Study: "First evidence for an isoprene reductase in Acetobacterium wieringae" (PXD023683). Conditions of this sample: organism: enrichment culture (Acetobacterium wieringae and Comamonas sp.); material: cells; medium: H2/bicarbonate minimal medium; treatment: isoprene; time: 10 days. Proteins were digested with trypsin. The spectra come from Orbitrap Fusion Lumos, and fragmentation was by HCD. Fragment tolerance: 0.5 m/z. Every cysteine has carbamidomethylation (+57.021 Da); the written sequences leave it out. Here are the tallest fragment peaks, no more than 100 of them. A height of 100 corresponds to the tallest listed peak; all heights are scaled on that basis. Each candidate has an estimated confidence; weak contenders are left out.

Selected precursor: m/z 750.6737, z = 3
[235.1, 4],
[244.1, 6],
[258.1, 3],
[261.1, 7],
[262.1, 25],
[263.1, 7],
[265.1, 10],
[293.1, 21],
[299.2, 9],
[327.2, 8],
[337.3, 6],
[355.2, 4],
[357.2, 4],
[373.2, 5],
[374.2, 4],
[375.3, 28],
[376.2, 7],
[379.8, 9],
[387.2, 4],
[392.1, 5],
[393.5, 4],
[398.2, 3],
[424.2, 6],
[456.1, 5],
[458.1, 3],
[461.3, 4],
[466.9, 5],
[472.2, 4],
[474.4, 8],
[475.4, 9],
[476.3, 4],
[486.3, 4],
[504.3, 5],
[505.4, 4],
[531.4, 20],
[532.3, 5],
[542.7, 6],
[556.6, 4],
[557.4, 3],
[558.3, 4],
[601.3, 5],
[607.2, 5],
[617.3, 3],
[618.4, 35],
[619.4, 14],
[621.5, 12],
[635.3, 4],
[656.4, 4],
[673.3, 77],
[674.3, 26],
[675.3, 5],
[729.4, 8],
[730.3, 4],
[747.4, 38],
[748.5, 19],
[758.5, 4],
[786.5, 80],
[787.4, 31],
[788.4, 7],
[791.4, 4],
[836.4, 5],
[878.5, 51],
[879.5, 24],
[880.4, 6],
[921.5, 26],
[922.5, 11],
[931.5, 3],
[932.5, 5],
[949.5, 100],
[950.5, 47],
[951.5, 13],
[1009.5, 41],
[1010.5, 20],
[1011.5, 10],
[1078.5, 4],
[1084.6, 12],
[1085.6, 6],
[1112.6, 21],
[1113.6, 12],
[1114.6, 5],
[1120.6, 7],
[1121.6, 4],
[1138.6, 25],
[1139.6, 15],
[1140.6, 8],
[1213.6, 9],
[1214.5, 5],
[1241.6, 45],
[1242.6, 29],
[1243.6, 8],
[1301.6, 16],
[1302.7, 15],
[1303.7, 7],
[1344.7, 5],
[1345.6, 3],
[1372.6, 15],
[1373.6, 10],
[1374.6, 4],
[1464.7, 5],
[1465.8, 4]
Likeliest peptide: TREGNDLYYEMMESGVIDK
Confidence in the match: 99%
Modifications: none; Monoisotopic mass: 2248.9980 Da; Precursor mass error: +0.5 ppm; Intensity explained: 76%; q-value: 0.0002; Precursor neutral mass: 2248.999 Da; Order not shown by the fragments: T1-E3, G4-N5, D18-K19
Assignments:
y2-H2O 244.1
y2 262.1
b6^2 337.3
y3-H2O 357.2
y3 375.3
y3+i 376.2
b3 387.2
y4 474.4
b8^2 475.4
y5 531.4
y5+i 532.3
b5 558.3
y6-NH3 601.3
y6 618.4
y6+i 619.4
b10^2 621.5
b6-NH3 656.4
b6 673.3
b6+i 674.3
y7-H2O 729.4
y7-H2O+i 730.3
y7 747.4
y7+i 748.5
a7 758.5
b7 786.5
b7+i 787.4
y8 878.5
y8+i 879.5
a8 921.5
b8-H2O 931.5
b8 949.5
b8+i 950.5
y9 1009.5
y9+i 1010.5
b9 1112.6
b9+i 1113.6
y10-H2O 1120.6
y10-H2O+i 1121.6
y10 1138.6
y10+i 1139.6
b10 1241.6
b10+i 1242.6
y11 1301.6
y11+i 1302.7
b11 1372.6
b11+i 1373.6
y12 1464.7
y12+i 1465.8